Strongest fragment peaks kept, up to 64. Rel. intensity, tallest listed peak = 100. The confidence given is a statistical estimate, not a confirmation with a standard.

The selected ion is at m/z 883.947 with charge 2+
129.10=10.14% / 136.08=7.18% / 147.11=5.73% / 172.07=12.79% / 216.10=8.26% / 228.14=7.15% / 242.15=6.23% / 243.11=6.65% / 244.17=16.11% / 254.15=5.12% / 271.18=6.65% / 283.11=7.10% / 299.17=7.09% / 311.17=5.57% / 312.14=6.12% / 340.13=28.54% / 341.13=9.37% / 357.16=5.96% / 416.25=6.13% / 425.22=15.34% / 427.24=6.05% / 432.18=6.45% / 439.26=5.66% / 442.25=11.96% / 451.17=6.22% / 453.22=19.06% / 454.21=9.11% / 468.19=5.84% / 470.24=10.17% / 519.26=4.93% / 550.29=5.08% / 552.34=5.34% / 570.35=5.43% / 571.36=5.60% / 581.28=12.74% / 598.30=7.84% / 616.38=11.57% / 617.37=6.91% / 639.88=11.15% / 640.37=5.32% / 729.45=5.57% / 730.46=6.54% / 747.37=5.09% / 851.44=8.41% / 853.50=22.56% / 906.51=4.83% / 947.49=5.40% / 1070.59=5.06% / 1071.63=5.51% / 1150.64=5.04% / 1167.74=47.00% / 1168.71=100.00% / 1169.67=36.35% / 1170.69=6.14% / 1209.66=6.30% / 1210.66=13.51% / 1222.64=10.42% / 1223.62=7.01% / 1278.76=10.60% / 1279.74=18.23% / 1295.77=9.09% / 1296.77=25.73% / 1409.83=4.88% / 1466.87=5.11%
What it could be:
- NTTDIFQTVDLWEGK: 0.75
Ions assigned:
147.11 → y1 +K
519.26 → y4 +WEG
747.37 → y6 +DL
947.49 → y8 +TV
1222.64 → y10 +FQ
216.10 → b2 +NT
432.18 → b4 +TD
129.10 → y1-H2O

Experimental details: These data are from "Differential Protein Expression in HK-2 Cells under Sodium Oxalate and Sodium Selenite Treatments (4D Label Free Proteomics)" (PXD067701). Organism(s): Homo sapiens. Urea lysis, FASP trypsin digestion; nanoLC (EASY nLC 1200, 30 cm C18, 150 min gradient) on Q Exactive HF-X, data-dependent acquisition, HCD top 60. Recorded for this sample: strain: HK-2; material: cells; treatment: sodium oxalate. Digestion: trypsin. The technique used to fragment the peptides was HCD.